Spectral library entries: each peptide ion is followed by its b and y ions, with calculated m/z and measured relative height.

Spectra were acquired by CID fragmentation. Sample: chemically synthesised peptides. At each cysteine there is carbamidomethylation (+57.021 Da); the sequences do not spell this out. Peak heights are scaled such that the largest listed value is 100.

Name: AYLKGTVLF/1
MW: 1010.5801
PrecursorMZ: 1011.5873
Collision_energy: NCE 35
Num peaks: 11
348.192 4 b3
476.287 4 b4
479.286 1 y4
533.308 4 b5
536.308 1 y5
634.356 13 b6
664.403 19 y6
733.424 81 b7
777.487 10 y7
846.508 100 b8
940.550 1 y8

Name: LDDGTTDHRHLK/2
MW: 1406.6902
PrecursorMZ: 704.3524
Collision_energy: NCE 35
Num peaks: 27
260.197 4 y2
344.145 2 b3
397.256 3 y3
401.167 1 b4
428.178 1 b8(2+)
453.749 3 y7(2+)
502.214 4 b5
504.273 3 y8(2+)
506.228 4 b9(2+)
532.783 89 y9(2+)
553.357 8 y4
574.758 12 b10(2+)
590.297 87 y10(2+)
603.262 6 b6
631.300 62 b11(2+)
647.810 4 y11(2+)
690.416 100 y5
718.289 22 b7
805.443 4 y6
855.348 3 b8
906.490 3 y7
1007.538 3 y8
1011.449 7 b9
1064.560 1 y9
1148.508 6 b10
1261.592 3 b11
1294.613 1 y11

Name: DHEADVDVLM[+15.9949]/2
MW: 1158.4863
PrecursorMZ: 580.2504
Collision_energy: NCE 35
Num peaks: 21
166.053 8 y1
253.093 1 b2
279.137 41 y2
284.604 1 b5(2+)
334.138 1 b6(2+)
378.206 7 y3
382.136 1 b3
441.185 6 b8(2+)
453.173 3 b4
493.233 21 y4
497.727 11 b9(2+)
522.737 3 y9(2+)
568.200 8 b5
592.301 2 y5
667.268 27 b6
707.328 3 y6
778.365 2 y7
782.295 13 b7
881.364 78 b8
907.408 1 y8
994.448 100 b9

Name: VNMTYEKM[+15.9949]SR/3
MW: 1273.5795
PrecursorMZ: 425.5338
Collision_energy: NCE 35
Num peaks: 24
131.579 1 y2(2+)
175.119 1 y1
205.097 1 y3(2+)
214.119 18 b2
262.151 1 y2
269.144 3 y4(2+)
333.666 2 y5(2+)
345.159 3 b3
409.186 3 y3
415.197 26 y6(2+)
433.707 1 b7(2+)
446.207 1 b4
465.721 21 y7(2+)
507.225 6 b8(2+)
531.241 100 y8(2+)
537.281 1 y4
550.741 1 b9(2+)
588.263 84 y9(2+)
609.270 1 b5
666.324 1 y5
738.313 1 b6
829.387 1 y6
866.408 1 b7
930.435 1 y7

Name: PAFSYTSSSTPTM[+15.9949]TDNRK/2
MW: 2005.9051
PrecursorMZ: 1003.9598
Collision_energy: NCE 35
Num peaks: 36
303.214 1 y2
316.166 3 b3
403.198 5 b4
417.257 33 y3
532.284 8 y4
540.261 1 y9(2+)
566.261 5 b5
583.777 1 y10(2+)
627.293 1 y11(2+)
633.331 11 y5
667.309 6 b6
721.333 3 y13(2+)
754.341 5 b7
780.367 6 y6
802.865 4 y14(2+)
841.373 6 b8
846.381 23 y15(2+)
881.415 4 y7
928.405 7 b9
955.433 13 y17(2+)
978.467 100 y8
1029.452 9 b10
1079.515 25 y9
1126.505 1 b11
1166.547 24 y10
1227.553 4 b12
1253.579 26 y11
1340.611 34 y12
1374.588 1 b13
1441.659 33 y13
1475.636 2 b14
1590.663 26 b15
1604.722 7 y14
1691.754 5 y15
1838.823 1 y16
1860.807 1 b17

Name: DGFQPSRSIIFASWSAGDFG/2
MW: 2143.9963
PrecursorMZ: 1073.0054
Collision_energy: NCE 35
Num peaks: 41
320.124 2 b3
338.135 1 y3
395.156 2 y4
448.183 3 b4
466.193 7 y5
545.235 1 b5
551.288 4 b10(2+)
553.225 13 y6
632.267 2 b6
660.341 1 b12(2+)
739.305 16 y7
757.375 2 y14(2+)
788.369 6 b7
800.891 1 y15(2+)
826.337 32 y8
840.412 4 b15(2+)
849.418 9 y16(2+)
875.401 9 b8
875.931 9 b16(2+)
897.374 27 y9
904.442 8 b17(2+)
913.447 8 y17(2+)
961.955 32 b18(2+)
986.981 5 y18(2+)
988.485 38 b9
1015.492 8 y19(2+)
1035.489 35 b19(2+)
1044.442 82 y10
1101.569 100 b10
1157.526 19 y11
1248.637 45 b11
1319.674 75 b12
1357.642 1 y13
1406.706 27 b13
1513.743 3 y14
1592.786 31 b14
1600.775 1 y15
1679.818 10 b15
1697.828 14 y16
1750.855 3 b16
1807.876 1 b17

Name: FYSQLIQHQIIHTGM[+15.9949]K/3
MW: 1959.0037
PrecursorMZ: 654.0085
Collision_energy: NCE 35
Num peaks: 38
294.148 1 y2
295.142 1 y5(2+)
311.139 7 b2
351.170 2 y3
398.171 1 b3
408.226 2 y7(2+)
452.217 3 y4
472.255 1 y8(2+)
509.261 2 b8(2+)
526.230 2 b4
540.785 3 y9(2+)
573.291 3 b9(2+)
589.276 6 y5
604.814 7 y10(2+)
629.833 10 b10(2+)
639.314 4 b5
661.356 2 y11(2+)
686.375 2 b11(2+)
702.360 6 y6
717.898 13 y12(2+)
752.398 3 b6
754.904 2 b12(2+)
781.927 11 y13(2+)
805.428 1 b13(2+)
815.444 4 y7
825.443 100 y14(2+)
833.939 1 b14(2+)
880.456 1 b7
906.975 12 y15(2+)
907.456 12 b15(2+)
943.503 1 y8
1017.515 1 b8
1080.562 1 y9
1145.574 1 b9
1208.620 1 y10
1258.658 1 b10
1371.742 1 b11
1508.801 1 b12

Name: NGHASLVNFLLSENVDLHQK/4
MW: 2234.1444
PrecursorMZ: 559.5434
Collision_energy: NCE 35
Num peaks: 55
172.072 1 b2
214.119 1 y5(3+)
234.104 1 b5(2+)
247.141 1 y6(3+)
263.161 1 y4(2+)
275.171 1 y2
285.156 1 y7(3+)
290.646 1 b6(2+)
309.131 1 b3
320.674 1 y5(2+)
328.170 1 y8(3+)
340.180 8 b7(2+)
357.181 1 y9(3+)
370.208 1 y6(2+)
380.168 2 b4
394.875 2 y10(3+)
397.201 9 b8(2+)
412.230 1 y3
427.230 2 y7(2+)
432.570 5 y11(3+)
467.200 2 b5
470.735 30 b9(2+)
491.751 4 y8(2+)
525.314 1 y4
527.277 30 b10(2+)
535.267 38 y9(2+)
552.630 1 y14(3+)
580.284 12 b6
583.819 6 b11(2+)
590.325 1 y15(3+)
591.809 100 y10(2+)
619.335 1 y16(3+)
627.336 3 b12(2+)
640.341 1 y5
648.351 61 y11(2+)
654.334 1 b18(3+)
679.352 13 b7
691.857 1 b13(2+)
707.708 1 y19(3+)
739.410 1 y6
793.395 7 b8
798.412 1 b15(2+)
828.441 3 y14(2+)
853.453 1 y7
855.926 1 b16(2+)
884.983 1 y15(2+)
912.468 1 b17(2+)
928.499 1 y16(2+)
940.464 4 b9
982.495 1 y8
1032.547 1 y18(2+)
1053.548 1 b10
1069.527 1 y9
1166.632 1 b11
1182.611 1 y10

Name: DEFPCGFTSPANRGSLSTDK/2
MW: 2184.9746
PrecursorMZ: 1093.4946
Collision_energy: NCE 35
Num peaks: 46
363.187 2 y3
392.145 1 b3
450.219 6 y4
489.198 1 b4
563.304 4 y5
573.299 1 y11(2+)
616.815 1 y12(2+)
649.229 1 b5
650.336 3 y6
667.339 1 y13(2+)
706.250 1 b6
707.357 4 y7
740.320 2 b13(2+)
740.873 2 y14(2+)
769.384 4 y15(2+)
812.346 1 b15(2+)
849.399 4 y16(2+)
853.319 3 b7
863.458 4 y8
868.888 1 b16(2+)
897.926 100 y17(2+)
912.404 1 b17(2+)
954.366 4 b8
971.460 57 y18(2+)
977.501 4 y9
1020.442 9 b19(2+)
1035.981 76 y19(2+)
1041.398 7 b9
1048.538 4 y10
1138.451 1 b10
1145.591 24 y11
1209.488 1 b11
1232.623 16 y12
1323.531 1 b12
1333.671 12 y13
1479.632 2 b13
1480.739 4 y14
1536.654 1 b14
1537.760 6 y15
1623.686 2 b15
1697.791 2 y16
1736.770 5 b16
1794.844 5 y17
1823.802 2 b17
1924.849 1 b18
1941.912 1 y18

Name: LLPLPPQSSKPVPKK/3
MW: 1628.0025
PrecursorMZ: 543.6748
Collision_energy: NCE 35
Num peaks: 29
186.634 1 y3(2+)
227.175 9 b2
236.168 1 y4(2+)
275.208 1 y2
284.694 1 y5(2+)
324.228 1 b3
392.258 1 y7(2+)
435.774 1 y8(2+)
437.312 1 b4
471.329 1 y4
499.803 1 y9(2+)
531.321 2 b10(2+)
534.365 4 b5
568.382 1 y5
579.848 1 b11(2+)
596.856 11 y11(2+)
629.382 1 b12(2+)
631.418 1 b6
696.477 1 y6
701.924 100 y13(2+)
758.466 1 y14(2+)
759.476 1 b7
783.509 1 y7
846.508 1 b8
870.541 1 y8
933.540 1 b9
998.599 1 y9
1158.688 1 b11
1257.757 1 b12